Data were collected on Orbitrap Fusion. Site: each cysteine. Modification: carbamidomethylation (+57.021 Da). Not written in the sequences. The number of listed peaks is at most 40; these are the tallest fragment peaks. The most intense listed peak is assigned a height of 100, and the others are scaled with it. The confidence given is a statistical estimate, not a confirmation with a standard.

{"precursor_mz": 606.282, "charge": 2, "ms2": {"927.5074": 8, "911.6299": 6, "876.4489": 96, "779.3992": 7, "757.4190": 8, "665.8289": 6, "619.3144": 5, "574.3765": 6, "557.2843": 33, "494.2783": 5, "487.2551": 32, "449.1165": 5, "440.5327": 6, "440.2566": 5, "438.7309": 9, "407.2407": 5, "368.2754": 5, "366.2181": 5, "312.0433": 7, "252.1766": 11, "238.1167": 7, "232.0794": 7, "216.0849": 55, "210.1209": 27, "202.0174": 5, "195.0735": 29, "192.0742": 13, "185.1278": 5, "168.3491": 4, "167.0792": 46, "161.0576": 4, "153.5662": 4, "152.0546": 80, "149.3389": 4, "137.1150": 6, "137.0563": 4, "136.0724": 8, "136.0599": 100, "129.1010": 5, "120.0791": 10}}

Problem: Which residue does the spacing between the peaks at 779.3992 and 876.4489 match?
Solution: The step is 97.0497; proline (P) has residue mass 97.0528 and matches it.

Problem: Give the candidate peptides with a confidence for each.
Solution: AS[+79.9663]PPGDLQNPK[+8.0142], 99%

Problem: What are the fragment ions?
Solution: 137.1150 (y1-H2O), 238.1167 (b3-H3PO4), 252.1766 (y2), 366.2181 (y3), 438.7309 (y8(2+)), 487.2551 (y9(2+)), 494.2783 (y4), 557.2843 (p-H3PO4(2+)), 779.3992 (y7), 876.4489 (y8)